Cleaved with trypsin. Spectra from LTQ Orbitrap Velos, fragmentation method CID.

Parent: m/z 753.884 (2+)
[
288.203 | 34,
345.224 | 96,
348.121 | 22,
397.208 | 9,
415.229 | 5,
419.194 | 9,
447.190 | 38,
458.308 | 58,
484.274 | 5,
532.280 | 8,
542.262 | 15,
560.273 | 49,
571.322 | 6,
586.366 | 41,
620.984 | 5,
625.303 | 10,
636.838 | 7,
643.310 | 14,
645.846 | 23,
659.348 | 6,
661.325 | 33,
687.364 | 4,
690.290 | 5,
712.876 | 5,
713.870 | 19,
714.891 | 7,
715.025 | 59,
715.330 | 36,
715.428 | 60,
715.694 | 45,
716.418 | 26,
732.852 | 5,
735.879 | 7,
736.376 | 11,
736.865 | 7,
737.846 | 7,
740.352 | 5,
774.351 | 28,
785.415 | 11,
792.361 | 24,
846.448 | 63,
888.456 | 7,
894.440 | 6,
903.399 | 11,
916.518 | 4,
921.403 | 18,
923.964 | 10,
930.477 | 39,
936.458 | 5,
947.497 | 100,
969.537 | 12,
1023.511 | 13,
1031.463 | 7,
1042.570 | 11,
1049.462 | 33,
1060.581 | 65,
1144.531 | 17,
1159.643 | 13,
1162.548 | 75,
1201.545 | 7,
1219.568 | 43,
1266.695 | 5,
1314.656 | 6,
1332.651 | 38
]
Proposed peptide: SEMVLTMEQIGIR
How sure: confident, 99%
Elemental formula: C63H111N17O21S2
Theoretical neutral mass: 1505.7582 Da
Observed mass: 1505.753 Da
Stretches of unproven order: S1-E2
Peak labels: 288.20 (y(2)), 345.22 (y(3)), 348.12 (b(3)), 419.19 (a(4)), 447.19 (b(4)), 458.31 (y(4)), 532.28 (a(5)), 542.26 (b(5)-H2O), 560.27 (b(5)), 571.32 (y(10)-H2O^2), 586.37 (y(5)), 636.84 (y(11)-H2O^2), 643.31 (b(6)-H2O), 645.85 (y(11)^2), 661.33 (b(6)), 774.35 (b(7)-H2O), 792.36 (b(7)), 846.45 (y(7)), 903.40 (b(8)-H2O), 921.40 (b(8)), 930.48 (y(8)-NH3), 947.50 (y(8)), 1042.57 (y(9)-H2O), 1049.46 (b(9)), 1060.58 (y(9)), 1144.53 (b(10)-H2O), 1159.64 (y(10)), 1162.55 (b(10)), 1219.57 (b(11)), 1332.65 (b(12))